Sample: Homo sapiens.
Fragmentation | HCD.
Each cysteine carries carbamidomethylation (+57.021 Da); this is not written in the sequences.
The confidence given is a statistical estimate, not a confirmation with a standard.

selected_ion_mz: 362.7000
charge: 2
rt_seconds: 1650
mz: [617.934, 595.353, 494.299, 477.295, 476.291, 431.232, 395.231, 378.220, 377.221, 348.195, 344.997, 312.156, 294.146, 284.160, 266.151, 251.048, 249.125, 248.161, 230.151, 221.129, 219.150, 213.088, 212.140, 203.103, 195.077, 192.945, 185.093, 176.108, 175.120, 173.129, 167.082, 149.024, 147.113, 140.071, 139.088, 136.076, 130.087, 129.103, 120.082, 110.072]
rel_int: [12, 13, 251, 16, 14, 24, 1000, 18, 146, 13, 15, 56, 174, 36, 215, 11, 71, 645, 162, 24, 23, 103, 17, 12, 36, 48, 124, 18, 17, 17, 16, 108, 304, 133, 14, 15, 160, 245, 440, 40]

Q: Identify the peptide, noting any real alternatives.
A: ETVFTK - secure, 99%

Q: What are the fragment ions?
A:
m/z 120.082: immonium F
m/z 129.103: y1-H2O
m/z 130.087: y1-NH3
m/z 147.113: y1
m/z 203.103: a2
m/z 213.088: b2-H2O
m/z 221.129: FT-CO internal
m/z 230.151: y2-H2O
m/z 248.161: y2
m/z 249.125: FT internal
m/z 312.156: b3-H2O
m/z 348.195: TVF internal
m/z 377.221: y3-H2O
m/z 395.231: y3
m/z 476.291: y4-H2O
m/z 494.299: y4
m/z 595.353: y5

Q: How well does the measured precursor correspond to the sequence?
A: Referenced to the computed m/z of 362.6974, the error is +7.1 ppm.

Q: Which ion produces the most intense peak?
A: The peak at m/z 395.231 belongs to y3, i.e. the last 3 residues (FTK), charge 1+.

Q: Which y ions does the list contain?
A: y1, y2, y3, y4 and y5.